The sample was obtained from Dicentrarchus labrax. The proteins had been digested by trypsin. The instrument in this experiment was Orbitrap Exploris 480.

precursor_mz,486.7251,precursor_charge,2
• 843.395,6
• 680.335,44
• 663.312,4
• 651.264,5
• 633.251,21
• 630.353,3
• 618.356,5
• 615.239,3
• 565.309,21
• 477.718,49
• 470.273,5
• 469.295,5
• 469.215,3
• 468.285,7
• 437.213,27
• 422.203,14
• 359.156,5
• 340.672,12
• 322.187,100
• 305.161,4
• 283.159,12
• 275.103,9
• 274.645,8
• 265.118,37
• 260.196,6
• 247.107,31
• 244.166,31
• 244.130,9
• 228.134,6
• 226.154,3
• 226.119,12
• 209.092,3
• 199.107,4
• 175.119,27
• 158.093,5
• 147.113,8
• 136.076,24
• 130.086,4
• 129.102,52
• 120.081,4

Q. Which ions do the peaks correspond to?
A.
imm. F: 120.08
imm. Y: 136.08
y1-NH3: 158.09
y1: 175.12
int DK: 244.13
a2: 265.12
y4-NH3²⁺: 274.65
b2-H2O: 275.10
y4²⁺: 283.16
y2-NH3: 305.16
y2: 322.19
y5²⁺: 340.67
int DKD: 359.16
y6²⁺: 422.20
y3: 437.21
p-H2O²⁺: 477.72
y4: 565.31
b5-H2O: 633.25
b5: 651.26
y5-NH3: 663.31
y5: 680.34
y6: 843.40

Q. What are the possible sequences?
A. EYDKDFR
Match confidence: 99%

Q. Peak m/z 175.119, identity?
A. The peak at m/z 175.119 comes from y1, that is, the last residue (R), charge 1+.

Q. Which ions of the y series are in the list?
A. y1, y2, y3, y4, y5 and y6.

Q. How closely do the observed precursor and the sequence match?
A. Error in ppm: +0.8 (calculated m/z 486.7247).